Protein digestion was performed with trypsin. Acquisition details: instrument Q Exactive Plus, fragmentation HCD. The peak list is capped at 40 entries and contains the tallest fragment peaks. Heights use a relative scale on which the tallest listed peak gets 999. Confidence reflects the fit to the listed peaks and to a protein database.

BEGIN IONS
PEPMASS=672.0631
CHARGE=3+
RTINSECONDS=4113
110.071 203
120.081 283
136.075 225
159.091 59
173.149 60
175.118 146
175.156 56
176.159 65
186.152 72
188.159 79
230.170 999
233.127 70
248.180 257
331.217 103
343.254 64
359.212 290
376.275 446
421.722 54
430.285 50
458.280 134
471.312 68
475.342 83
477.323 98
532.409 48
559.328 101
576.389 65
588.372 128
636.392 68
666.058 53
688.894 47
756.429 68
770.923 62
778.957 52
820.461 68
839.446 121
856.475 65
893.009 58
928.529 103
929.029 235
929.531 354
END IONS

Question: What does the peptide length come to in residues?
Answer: Residues: 10.

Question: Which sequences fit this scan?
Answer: (+229.16)-EVTIK(+229.16)EW(+31.99)YVK(+229.16) - 90%

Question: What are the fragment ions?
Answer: 376.28 is y1, 475.34 is y2, 856.48 is y4, 778.96 is y8^2, 359.21 is b1, 458.28 is b2, 559.33 is b3, 688.89 is b7^2, 839.45 is y4-17, 331.22 is a1, 430.29 is a2, 666.06 is p-18^3, 136.08 is imm Y, 159.09 is imm W, 230.17 is intact tag

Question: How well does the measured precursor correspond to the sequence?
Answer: Theoretical m/z = 672.0658, thus error = -4.0 ppm.

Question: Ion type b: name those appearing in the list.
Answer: b1, b2, b3 and b7.

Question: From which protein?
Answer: Lipoamide acyltransferase component of branched-chain alpha-keto acid dehydrogenase complex, mitochondrial (Dbt, P53395), residues 78 to 87.